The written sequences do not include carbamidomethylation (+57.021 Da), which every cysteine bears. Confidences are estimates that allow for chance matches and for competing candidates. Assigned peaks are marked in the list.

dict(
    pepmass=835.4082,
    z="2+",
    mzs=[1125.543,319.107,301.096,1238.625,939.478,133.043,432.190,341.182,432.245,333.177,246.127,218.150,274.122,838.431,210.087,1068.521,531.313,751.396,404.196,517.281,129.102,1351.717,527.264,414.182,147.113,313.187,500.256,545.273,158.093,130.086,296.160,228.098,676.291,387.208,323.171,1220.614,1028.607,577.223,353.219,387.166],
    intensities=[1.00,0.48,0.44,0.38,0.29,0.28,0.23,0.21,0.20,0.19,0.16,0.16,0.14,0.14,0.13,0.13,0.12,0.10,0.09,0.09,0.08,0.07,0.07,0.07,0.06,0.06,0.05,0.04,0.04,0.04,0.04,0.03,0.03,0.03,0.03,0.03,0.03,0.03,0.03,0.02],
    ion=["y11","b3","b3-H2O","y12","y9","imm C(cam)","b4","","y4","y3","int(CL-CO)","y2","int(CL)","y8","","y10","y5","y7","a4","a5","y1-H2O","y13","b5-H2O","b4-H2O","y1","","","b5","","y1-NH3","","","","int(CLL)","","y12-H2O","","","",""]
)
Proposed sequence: GTCLLGETSGYVVDAK
Confidence: 99%
Modified residues: only the fixed ones
Intensity explained: 87%
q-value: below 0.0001
Protein: Putative 3-isopropylmalate dehydratase (NVIE_009730, A0A060HNQ9)
Residues: 169-184
Order not fixed by the main ion series: G1-C3, G10-Y11

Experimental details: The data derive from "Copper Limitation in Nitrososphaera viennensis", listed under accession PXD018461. This one is from Nitrososphaera viennensis EN76. The sample: strain: EN76; material: cells; treatment: copper limitation (TETA chelator); time: 13 days; extract: TRIzol protein extract. enzyme=trypsin. Instrument | Q Exactive Plus. Note that fragments of known charge are reported as if singly charged.